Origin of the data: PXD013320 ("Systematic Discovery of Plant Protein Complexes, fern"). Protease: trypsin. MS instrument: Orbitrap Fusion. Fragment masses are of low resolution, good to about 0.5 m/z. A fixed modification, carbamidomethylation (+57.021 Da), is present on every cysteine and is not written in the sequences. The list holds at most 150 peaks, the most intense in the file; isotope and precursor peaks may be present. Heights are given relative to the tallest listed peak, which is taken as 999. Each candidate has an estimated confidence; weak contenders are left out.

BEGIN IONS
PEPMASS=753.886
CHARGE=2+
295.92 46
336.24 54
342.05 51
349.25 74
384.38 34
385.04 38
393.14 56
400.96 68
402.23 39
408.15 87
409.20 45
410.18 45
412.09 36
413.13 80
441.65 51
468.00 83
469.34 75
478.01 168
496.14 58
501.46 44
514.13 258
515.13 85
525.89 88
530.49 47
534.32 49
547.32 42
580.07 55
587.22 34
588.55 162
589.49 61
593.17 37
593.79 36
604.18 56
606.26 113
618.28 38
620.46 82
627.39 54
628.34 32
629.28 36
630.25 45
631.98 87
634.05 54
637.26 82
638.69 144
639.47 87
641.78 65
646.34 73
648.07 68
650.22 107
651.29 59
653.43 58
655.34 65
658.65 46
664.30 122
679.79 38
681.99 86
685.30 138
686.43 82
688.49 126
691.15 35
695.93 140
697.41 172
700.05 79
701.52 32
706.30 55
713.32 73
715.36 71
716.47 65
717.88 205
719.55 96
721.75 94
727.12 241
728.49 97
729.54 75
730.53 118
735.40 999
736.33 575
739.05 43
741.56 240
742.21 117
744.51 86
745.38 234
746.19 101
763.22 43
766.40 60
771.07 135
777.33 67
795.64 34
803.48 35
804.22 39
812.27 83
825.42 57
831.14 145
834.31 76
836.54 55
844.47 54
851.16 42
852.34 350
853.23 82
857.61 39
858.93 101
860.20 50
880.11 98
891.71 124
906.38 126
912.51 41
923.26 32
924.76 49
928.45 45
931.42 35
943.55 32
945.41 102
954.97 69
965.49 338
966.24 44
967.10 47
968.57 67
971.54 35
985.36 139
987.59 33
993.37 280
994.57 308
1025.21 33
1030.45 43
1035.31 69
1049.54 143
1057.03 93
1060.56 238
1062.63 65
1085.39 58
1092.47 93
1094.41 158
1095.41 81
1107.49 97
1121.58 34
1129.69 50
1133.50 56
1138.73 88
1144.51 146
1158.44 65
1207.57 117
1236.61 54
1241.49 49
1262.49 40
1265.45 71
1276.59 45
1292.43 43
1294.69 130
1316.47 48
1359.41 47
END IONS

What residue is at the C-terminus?
That is arginine (R).

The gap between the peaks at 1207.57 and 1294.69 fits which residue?
The spacing comes out at 87.12. That corresponds to serine (S), residue mass 87.03.

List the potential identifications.
LVSLEIDSATESSR
How sure: near certain, 99%

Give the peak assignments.
852.34 = y(8); 965.49 = y(9); 697.41 = y(13)++; 478.01 = y(4); 1094.41 = y(10); 1294.69 = y(12); 1207.57 = y(11); 650.22 = y(6); 853.23 = y(8) iso1; 637.26 = b(6)-H2O; 1095.41 = y(10) iso1; 413.13 = b(4); 834.31 = y(8)-H2O; 349.25 = y(3); 655.34 = b(6); 1158.44 = b(11); 651.29 = y(6) iso1; 627.39 = a(6); 1276.59 = y(12)-H2O; 928.45 = b(9)

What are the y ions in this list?
y3, y4, y6, y8, y9, y10, y11, y12 and y13.

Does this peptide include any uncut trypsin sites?
None present.